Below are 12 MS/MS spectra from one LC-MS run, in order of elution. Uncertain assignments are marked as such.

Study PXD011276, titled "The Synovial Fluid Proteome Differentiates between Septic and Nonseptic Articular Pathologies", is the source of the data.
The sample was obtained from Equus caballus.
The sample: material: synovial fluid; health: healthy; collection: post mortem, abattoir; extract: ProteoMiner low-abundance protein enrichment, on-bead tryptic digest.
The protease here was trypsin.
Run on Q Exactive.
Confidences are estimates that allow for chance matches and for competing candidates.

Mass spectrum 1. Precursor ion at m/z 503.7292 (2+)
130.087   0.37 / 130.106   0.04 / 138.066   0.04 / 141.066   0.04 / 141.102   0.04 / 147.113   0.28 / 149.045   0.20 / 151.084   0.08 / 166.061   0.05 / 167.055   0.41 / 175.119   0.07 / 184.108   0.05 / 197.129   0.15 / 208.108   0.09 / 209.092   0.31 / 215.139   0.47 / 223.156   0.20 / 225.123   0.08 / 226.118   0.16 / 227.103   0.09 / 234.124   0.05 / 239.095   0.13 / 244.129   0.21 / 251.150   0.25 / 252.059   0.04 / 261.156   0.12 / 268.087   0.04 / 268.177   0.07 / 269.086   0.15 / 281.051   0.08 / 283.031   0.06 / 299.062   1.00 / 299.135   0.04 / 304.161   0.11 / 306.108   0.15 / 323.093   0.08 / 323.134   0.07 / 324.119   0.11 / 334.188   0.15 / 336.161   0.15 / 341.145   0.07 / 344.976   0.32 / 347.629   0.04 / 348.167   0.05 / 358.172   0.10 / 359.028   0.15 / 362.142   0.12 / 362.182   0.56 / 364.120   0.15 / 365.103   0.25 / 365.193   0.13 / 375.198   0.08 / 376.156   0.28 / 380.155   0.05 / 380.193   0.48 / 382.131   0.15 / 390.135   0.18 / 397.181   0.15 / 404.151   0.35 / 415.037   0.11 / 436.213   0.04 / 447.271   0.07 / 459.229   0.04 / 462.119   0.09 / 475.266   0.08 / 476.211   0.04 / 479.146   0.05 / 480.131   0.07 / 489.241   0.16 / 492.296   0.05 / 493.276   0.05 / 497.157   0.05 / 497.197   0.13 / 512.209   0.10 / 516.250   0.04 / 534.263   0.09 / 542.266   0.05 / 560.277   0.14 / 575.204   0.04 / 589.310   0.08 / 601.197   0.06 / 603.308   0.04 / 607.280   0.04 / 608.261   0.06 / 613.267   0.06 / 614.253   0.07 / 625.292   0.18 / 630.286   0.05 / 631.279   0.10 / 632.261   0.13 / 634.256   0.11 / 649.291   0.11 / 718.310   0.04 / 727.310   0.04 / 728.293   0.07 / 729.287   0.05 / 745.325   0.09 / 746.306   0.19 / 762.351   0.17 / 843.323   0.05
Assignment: ELHLDNNK with an aluminium ion in place of three protons (+23.958 Da) (unlocalised) 90%
Annotation:
* 130.087 = y1-NH3
* 147.113 = y1
* 215.139 = a2
* 225.123 = b2-H2O
* 244.129 = y2-NH3
* 261.156 = y2
* 358.172 = y3-NH3
* 362.182 = b3-H2O
* 375.198 = y3
* 380.193 = b3
* 390.135 = int. HLD[Cation:Al]
* 475.266 = b4-H2O
* 493.276 = b4
* 497.157 = y4-NH3
* 614.253 = b5-H2O
* 632.261 = b5
* 718.310 = a6
* 728.293 = b6-H2O
* 746.306 = b6
* 843.323 = b7-NH3

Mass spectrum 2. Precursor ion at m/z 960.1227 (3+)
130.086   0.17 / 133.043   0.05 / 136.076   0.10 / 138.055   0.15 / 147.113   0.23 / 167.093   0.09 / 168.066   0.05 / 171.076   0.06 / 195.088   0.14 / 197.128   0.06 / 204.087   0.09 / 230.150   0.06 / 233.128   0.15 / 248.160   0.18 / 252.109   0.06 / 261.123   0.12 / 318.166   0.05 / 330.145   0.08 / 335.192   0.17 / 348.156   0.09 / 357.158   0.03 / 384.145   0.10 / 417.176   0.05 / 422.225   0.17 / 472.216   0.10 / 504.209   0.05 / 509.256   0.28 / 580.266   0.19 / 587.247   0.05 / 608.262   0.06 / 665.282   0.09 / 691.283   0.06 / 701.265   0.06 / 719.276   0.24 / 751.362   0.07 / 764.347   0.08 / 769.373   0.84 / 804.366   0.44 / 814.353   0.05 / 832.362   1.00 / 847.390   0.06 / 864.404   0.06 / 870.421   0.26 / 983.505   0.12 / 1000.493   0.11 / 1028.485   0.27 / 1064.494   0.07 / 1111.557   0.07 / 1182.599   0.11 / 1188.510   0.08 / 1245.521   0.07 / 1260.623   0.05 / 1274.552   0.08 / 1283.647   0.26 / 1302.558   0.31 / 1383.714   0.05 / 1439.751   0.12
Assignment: [Carbamidomethyl]-REEC[Carbamidomethyl]SIPVC[Carbamidomethyl]GGHGVTAQLTPYSSSTK 75%
Annotation:
* 130.086 = y1-NH3
* 133.043 = Imm-C(cam)
* 136.076 = Imm-Y
* 147.113 = y1
* 167.093 = int. GH-CO
* 195.088 = int. GH
* 197.128 = int. PV
* 230.150 = y2-H2O
* 233.128 = int. PY-CO
* 248.160 = y2
* 252.109 = int. GGH
* 261.123 = int. PY
* 318.166 = y3-NH3
* 330.145 = int. PYS-H2O
* 335.192 = y3
* 348.156 = int. PYS
* 357.158 = int. PVC[Carbamidomethyl]
* 422.225 = y4
* 472.216 = b3
* 509.256 = y5
* 608.262 = int. PVC[Carbamidomethyl]GGH
* 691.283 = a5
* 701.265 = b5-H2O
* 719.276 = b5
* 751.362 = y7-H2O
* 769.373 = y7
* 804.366 = a6
* 814.353 = b6-H2O
* 832.362 = b6
* 870.421 = y8
* 983.505 = y9
* 1000.493 = a8
* 1028.485 = b8
* 1111.557 = y10
* 1182.599 = y11
* 1188.510 = b9
* 1283.647 = y12
* 1302.558 = b11
* 1439.751 = y14

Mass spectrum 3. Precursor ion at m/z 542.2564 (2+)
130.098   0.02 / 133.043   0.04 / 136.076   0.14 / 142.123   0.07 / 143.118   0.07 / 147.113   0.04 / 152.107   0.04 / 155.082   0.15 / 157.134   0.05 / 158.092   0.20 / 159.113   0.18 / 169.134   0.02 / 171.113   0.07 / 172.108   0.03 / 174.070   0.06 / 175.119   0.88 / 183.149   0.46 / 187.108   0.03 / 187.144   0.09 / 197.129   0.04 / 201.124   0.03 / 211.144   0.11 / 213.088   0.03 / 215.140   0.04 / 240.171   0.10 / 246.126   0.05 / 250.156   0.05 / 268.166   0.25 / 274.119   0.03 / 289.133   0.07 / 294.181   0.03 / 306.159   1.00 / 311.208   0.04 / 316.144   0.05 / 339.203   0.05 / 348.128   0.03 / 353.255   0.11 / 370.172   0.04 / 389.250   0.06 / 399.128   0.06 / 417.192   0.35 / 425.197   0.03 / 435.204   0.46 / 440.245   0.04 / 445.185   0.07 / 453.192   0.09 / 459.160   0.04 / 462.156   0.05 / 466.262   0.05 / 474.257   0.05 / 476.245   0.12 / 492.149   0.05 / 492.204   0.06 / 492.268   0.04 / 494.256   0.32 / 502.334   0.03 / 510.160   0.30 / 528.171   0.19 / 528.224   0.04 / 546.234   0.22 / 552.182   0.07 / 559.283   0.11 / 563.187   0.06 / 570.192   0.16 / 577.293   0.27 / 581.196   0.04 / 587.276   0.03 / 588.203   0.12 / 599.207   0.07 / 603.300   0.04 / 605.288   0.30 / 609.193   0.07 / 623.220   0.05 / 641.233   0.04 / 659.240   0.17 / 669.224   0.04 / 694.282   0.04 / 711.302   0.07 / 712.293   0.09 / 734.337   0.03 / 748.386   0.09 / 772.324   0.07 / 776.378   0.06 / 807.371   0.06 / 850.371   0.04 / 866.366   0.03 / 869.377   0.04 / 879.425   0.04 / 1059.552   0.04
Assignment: LTPLAEEMR with an aluminium ion in place of three protons (+23.958 Da); the site is not settled 90%
Annotation:
* 158.092 = y1-NH3
* 175.119 = y1
* 187.144 = a2
* 197.129 = b2-H2O
* 215.140 = b2
* 289.133 = y2-NH3
* 294.181 = b3-H2O
* 306.159 = y2
* 417.192 = y3-H2O
* 435.204 = y3
* 570.192 = y4-H2O
* 588.203 = y4
* 641.233 = y5-H2O
* 659.240 = y5
* 772.324 = y6
* 869.377 = y7

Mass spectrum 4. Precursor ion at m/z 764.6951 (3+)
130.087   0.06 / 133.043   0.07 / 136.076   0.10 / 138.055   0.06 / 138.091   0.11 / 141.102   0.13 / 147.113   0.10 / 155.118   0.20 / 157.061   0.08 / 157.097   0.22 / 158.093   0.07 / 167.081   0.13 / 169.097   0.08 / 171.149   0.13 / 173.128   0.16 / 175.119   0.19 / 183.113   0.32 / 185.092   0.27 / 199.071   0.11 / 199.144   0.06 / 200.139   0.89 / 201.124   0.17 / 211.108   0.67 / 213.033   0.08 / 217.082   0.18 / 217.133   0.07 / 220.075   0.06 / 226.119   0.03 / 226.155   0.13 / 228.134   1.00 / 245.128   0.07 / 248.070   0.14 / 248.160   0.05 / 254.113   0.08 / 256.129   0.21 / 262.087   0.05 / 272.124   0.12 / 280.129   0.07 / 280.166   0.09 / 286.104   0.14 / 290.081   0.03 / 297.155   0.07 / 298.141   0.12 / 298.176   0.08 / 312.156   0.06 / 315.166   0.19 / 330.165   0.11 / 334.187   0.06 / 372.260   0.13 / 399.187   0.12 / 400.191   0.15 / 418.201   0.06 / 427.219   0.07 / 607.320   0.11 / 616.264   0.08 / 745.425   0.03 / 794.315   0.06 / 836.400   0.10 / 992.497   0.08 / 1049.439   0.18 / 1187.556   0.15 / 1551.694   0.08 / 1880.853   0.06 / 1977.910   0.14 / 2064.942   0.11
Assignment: none found

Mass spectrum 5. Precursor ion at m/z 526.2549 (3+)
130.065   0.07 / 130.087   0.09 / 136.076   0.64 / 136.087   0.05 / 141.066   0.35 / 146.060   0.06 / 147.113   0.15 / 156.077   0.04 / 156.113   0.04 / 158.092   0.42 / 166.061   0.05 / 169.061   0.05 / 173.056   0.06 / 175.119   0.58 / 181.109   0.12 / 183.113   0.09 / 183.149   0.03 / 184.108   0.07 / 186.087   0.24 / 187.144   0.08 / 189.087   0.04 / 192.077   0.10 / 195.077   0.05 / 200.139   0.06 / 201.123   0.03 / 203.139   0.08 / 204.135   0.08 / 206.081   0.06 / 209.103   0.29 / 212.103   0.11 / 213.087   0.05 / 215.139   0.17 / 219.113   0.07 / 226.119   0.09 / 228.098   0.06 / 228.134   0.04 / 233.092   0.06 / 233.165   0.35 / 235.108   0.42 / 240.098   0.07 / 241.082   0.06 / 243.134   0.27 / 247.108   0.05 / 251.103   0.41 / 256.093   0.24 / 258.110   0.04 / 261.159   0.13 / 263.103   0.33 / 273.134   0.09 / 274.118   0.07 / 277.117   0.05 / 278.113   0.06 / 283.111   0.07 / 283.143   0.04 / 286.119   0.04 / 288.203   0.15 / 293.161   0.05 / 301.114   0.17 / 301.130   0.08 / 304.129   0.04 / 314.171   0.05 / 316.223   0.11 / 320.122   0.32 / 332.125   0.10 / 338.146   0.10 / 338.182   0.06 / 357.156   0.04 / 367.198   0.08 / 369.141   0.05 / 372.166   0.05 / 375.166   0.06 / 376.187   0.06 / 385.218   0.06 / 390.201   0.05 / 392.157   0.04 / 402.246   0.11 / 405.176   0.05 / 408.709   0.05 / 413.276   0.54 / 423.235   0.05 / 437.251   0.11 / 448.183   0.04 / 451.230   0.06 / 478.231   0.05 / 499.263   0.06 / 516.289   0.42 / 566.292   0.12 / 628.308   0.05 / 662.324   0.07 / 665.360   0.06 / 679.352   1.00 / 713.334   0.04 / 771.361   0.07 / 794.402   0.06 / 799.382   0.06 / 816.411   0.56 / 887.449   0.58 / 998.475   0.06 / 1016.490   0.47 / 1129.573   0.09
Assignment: [Carbamidomethyl]-AGDFLEAHYNNLR 75%
Annotation:
* 136.076 = Imm-Y
* 158.092 = a2
* 173.056 = int. GD
* 175.119 = y1
* 181.109 = int. AH-CO
* 186.087 = b2
* 200.139 = int. NL-CO
* 209.103 = int. AH
* 215.139 = int. LE-CO
* 228.134 = int. NL
* 233.165 = int. FL-CO
* 235.108 = int. DF-CO
* 243.134 = int. LE
* 261.159 = int. FL
* 263.103 = int. DF
* 273.134 = int. HY-CO
* 278.113 = int. YN
* 288.203 = y2
* 301.114 = b3
* 301.130 = int. HY
* 314.171 = int. LEA
* 320.122 = int. GDF
* 338.146 = int. EAH
* 372.166 = int. AHY
* 376.187 = int. DFL
* 385.218 = y3-NH3
* 390.201 = int. FLE
* 392.157 = int. YNN
* 402.246 = y3
* 408.709 = y6++
* 448.183 = b4
* 451.230 = int. LEAH
* 499.263 = y4-NH3
* 516.289 = y4
* 662.324 = y5-NH3
* 679.352 = y5
* 799.382 = y6-NH3
* 816.411 = y6
* 887.449 = y7
* 998.475 = y8-H2O
* 1016.490 = y8
* 1129.573 = y9

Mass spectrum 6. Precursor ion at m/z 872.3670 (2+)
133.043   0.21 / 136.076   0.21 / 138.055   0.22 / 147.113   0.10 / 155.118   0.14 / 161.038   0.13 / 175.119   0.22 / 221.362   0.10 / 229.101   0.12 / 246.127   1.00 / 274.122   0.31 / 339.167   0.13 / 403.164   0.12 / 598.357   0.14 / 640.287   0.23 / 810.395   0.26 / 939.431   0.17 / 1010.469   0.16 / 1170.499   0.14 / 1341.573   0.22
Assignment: C[Carbamidomethyl]LEGNC[Carbamidomethyl]AEGLGMNYR 99%
Mods: carbamidomethylation on C1 and carbamidomethylation on C6
Formula: C69H110N22O25S3
Calculated monoisotopic mass: 1742.7175 Da
Precursor mass error: +1.1 ppm
Annotation:
* 133.043 = a1
* 136.076 = Imm-Y
* 175.119 = y1
* 246.127 = a2
* 274.122 = b2
* 403.164 = b3
* 640.287 = y5
* 810.395 = y7
* 939.431 = y8
* 1010.469 = y9
* 1170.499 = y10
* 1341.573 = y12

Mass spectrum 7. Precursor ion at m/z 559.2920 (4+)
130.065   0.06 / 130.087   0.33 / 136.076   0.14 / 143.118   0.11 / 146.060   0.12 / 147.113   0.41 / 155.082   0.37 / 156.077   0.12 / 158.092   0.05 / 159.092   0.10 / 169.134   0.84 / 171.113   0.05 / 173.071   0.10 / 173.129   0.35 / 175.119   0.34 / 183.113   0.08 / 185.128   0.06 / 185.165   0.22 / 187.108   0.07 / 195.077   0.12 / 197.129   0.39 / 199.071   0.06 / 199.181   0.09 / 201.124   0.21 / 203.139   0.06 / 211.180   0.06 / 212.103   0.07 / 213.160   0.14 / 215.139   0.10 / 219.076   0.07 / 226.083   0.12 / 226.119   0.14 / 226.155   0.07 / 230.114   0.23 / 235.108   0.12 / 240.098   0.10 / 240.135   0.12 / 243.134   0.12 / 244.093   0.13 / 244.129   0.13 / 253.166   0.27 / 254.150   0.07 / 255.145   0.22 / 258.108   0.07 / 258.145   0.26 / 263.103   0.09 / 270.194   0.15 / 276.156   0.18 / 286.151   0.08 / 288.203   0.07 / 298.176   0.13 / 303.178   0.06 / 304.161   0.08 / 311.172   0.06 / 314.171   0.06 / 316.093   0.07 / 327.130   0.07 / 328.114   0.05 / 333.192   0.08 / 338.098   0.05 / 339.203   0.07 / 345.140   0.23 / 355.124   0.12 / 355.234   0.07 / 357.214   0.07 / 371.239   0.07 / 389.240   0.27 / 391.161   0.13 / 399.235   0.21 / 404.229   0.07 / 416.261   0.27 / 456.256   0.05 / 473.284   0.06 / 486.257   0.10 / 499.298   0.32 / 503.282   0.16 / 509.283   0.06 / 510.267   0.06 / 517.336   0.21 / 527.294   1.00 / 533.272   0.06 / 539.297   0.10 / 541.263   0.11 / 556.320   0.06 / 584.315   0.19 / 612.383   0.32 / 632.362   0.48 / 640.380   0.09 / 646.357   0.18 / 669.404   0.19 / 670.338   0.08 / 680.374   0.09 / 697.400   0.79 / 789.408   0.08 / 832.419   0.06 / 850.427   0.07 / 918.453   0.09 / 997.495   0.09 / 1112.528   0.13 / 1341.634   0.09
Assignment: LREQLGPVTQDFW[Dioxidation]DKLEK 90%
Mods: dioxidation on W13
Formula: C100H156N26O32
Calculated monoisotopic mass: 2233.1379 Da
Precursor mass error: +0.4 ppm
Annotation:
* 130.087 = y1-NH3
* 147.113 = y1
* 159.092 = Imm-W
* 253.166 = b2-NH3
* 254.150 = int. GPV
* 255.145 = b4-H2O++
* 258.145 = y2-H2O
* 270.194 = b2
* 276.156 = y2
* 298.176 = int. PVT
* 327.130 = int. TQD-H2O
* 345.140 = int. TQD
* 357.214 = int. DKL
* 371.239 = a3
* 389.240 = y3
* 391.161 = int. QDF
* 399.235 = b3
* 486.257 = int. DKLE
* 499.298 = a4
* 509.283 = b4-H2O
* 510.267 = b4-NH3
* 517.336 = y4
* 527.294 = b4
* 541.263 = int. PVTQD
* 612.383 = a5
* 632.362 = y5
* 640.380 = b5
* 669.404 = a6
* 680.374 = b6-NH3
* 697.400 = b6
* 832.419 = y6-H2O
* 850.427 = y6
* 997.495 = y7
* 1112.528 = y8
* 1341.634 = y10

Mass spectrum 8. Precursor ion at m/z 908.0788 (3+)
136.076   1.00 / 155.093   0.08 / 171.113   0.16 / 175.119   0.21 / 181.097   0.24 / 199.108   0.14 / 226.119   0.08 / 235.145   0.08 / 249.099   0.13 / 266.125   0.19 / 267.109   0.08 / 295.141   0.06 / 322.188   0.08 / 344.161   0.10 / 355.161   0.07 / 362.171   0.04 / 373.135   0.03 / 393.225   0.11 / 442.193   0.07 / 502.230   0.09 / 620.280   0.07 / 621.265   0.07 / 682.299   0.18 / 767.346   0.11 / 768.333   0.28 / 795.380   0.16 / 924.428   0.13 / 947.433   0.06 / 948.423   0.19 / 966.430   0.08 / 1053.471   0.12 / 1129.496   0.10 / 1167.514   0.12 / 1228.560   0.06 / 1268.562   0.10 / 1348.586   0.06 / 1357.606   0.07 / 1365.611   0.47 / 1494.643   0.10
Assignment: HQPQ[Deamidated]EFPTYVEPTNEEIC[Carbamidomethyl]EAFR 80%; or HQ[Deamidated]PQEFPTYVEPTNEEIC[Carbamidomethyl]EAFR 10%
Annotation (top candidate):
* 136.076 = Imm-Y
* 171.113 = int. PT-CO
* 175.119 = y1
* 181.097 = int. PT-H2O
* 199.108 = int. PT
* 226.119 = int. QP
* 249.099 = b2-NH3
* 266.125 = b2
* 322.188 = y2
* 344.161 = int. PTY-H2O
* 355.161 = int. QPQ[Deamidated]
* 362.171 = int. PTY
* 373.135 = int. NEE
* 393.225 = y3
* 442.193 = int. EPTN
* 621.265 = b5
* 682.299 = y5
* 768.333 = b6
* 795.380 = y6
* 924.428 = y7
* 948.423 = b8-H2O
* 966.430 = b8
* 1053.471 = y8
* 1129.496 = b9
* 1167.514 = y9
* 1228.560 = b10
* 1268.562 = y10
* 1348.586 = y11-NH3
* 1357.606 = b11
* 1365.611 = y11
* 1494.643 = y12

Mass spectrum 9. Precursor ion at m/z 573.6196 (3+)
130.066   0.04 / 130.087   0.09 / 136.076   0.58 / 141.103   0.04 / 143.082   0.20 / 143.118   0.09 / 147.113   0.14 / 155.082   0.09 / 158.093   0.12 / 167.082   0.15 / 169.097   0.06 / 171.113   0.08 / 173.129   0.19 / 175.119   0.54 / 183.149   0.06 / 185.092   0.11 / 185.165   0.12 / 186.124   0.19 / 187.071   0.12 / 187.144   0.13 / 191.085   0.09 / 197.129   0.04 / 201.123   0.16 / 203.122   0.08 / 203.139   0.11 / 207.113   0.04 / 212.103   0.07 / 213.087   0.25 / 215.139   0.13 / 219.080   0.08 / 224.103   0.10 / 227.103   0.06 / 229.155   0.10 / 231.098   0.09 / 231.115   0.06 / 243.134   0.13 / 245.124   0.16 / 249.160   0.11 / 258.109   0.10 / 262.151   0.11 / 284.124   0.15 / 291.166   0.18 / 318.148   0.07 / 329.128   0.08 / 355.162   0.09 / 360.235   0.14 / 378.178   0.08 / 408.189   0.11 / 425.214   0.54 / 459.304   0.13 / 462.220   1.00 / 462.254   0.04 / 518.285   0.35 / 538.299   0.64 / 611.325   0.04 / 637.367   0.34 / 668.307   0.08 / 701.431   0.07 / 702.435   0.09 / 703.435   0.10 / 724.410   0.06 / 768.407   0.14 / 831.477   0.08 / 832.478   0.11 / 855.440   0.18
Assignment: GKDDFTSLSMVLYSR 99%
Mods: none
Formula: C75H119N19O25S
Calculated monoisotopic mass: 1717.8345 Da
Precursor mass error: +1.4 ppm
Annotation:
* 136.076 = Imm-Y
* 158.093 = y1-NH3
* 169.097 = b2-NH3
* 175.119 = y1
* 186.124 = b2
* 245.124 = y2-NH3
* 262.151 = y2
* 284.124 = b3-NH3
* 318.148 = int. SMV
* 408.189 = y3-NH3
* 425.214 = y3
* 538.299 = y4
* 637.367 = y5
* 768.407 = y6
* 855.440 = y7

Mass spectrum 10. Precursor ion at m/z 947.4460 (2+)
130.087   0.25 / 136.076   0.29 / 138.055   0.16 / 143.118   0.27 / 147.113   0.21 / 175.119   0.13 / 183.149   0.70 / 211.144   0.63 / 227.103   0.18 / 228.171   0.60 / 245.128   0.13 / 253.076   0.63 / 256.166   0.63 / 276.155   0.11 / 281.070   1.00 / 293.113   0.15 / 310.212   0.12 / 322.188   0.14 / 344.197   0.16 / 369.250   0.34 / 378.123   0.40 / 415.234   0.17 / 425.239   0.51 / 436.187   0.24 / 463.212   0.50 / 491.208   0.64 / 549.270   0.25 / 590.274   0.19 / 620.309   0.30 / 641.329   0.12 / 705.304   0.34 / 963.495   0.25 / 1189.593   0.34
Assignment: C[Pyro-carbamidomethyl]HPLVDPEPFVALC[Carbamidomethyl]EK 75%
Annotation:
* 130.087 = y1-NH3
* 147.113 = y1
* 183.149 = int. PL-CO
* 211.144 = int. PL
* 227.103 = int. PE
* 245.128 = int. PF
* 253.076 = a2
* 276.155 = y2
* 281.070 = b2
* 310.212 = int. PLV
* 344.197 = int. PFV
* 378.123 = b3
* 415.234 = int. PFVA
* 425.239 = int. PLVD
* 436.187 = y3
* 463.212 = a4
* 491.208 = b4
* 549.270 = y4
* 590.274 = b5
* 620.309 = y5
* 641.329 = int. PEPFVA
* 705.304 = b6
* 963.495 = y8
* 1189.593 = y10

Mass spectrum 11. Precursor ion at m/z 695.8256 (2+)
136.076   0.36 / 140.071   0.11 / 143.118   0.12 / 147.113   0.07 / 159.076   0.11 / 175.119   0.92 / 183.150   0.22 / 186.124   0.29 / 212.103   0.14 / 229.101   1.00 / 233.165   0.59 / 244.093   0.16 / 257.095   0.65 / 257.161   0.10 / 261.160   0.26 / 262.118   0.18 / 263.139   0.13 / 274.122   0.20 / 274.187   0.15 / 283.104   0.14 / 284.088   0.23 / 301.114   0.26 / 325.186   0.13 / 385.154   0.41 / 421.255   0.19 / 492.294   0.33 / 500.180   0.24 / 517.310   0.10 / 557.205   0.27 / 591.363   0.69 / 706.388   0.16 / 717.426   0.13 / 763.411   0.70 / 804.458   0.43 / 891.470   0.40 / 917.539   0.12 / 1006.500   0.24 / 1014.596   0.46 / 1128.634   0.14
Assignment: C[Pyro-carbamidomethyl]LQDGAGDVAFVR 75%
Annotation:
* 175.119 = y1
* 229.101 = a2
* 244.093 = int. QD
* 257.095 = b2
* 257.161 = y2-NH3
* 274.187 = y2
* 301.114 = int. QDG
* 385.154 = b3
* 421.255 = y3
* 492.294 = y4
* 500.180 = b4
* 557.205 = b5
* 591.363 = y5
* 706.388 = y6
* 763.411 = y7
* 891.470 = y9
* 1006.500 = y10

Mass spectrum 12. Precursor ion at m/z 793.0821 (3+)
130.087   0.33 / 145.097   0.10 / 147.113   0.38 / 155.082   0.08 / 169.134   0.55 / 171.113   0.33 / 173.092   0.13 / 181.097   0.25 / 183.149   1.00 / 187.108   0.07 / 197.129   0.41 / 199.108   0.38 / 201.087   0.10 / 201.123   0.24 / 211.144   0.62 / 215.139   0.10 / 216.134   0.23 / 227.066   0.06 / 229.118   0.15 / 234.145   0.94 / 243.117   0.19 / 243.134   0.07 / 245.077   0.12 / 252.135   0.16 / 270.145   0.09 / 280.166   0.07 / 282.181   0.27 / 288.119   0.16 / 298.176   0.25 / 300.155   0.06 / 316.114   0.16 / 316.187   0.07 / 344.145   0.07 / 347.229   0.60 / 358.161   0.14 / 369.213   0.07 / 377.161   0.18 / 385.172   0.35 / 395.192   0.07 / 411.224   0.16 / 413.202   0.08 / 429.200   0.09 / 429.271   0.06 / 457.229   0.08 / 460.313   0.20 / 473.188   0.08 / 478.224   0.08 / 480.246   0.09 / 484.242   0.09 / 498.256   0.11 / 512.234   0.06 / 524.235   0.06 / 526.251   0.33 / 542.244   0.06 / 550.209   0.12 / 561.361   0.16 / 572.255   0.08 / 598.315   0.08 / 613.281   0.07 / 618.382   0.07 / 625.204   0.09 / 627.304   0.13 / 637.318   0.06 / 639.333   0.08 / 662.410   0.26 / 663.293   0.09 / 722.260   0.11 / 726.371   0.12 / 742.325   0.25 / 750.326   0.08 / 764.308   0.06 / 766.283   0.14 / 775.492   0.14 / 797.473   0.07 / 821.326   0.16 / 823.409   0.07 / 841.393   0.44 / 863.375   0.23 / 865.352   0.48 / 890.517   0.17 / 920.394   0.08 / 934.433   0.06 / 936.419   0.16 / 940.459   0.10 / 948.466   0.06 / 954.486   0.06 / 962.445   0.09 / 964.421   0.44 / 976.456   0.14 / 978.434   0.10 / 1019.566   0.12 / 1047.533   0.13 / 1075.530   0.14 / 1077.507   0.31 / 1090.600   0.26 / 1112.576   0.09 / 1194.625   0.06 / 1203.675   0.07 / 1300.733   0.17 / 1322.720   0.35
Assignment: VPTADLEDVLPLAEDITTILSK, carrying an aluminium ion in place of three protons (+23.958 Da) at an undetermined site 90%
Annotation:
* 130.087 = y1-NH3
* 147.113 = y1
* 169.134 = a2
* 197.129 = b2
* 216.134 = y2-H2O
* 234.145 = y2
* 252.135 = int. PTA-H2O
* 270.145 = int. PTA
* 280.166 = b3-H2O
* 282.181 = int. PLA
* 288.119 = int. TAD
* 298.176 = b3
* 300.155 = int. ADL
* 316.114 = int. AED
* 316.187 = int. ITT
* 347.229 = y3
* 358.161 = int. DLE
* 369.213 = b4
* 385.172 = int. PTAD
* 411.224 = int. PLAE
* 429.200 = int. ADLE
* 429.271 = int. ITTI
* 460.313 = y4
* 484.242 = b5
* 498.256 = int. PTADL
* 526.251 = int. PLAED
* 561.361 = y5
* 639.333 = int. PLAEDI
* 662.410 = y6
* 726.371 = b7
* 775.492 = y7
* 865.352 = b8
* 890.517 = y8
* 964.421 = b9
* 1019.566 = y9
* 1077.507 = b10
* 1090.600 = y10
* 1203.675 = y11
* 1300.733 = y12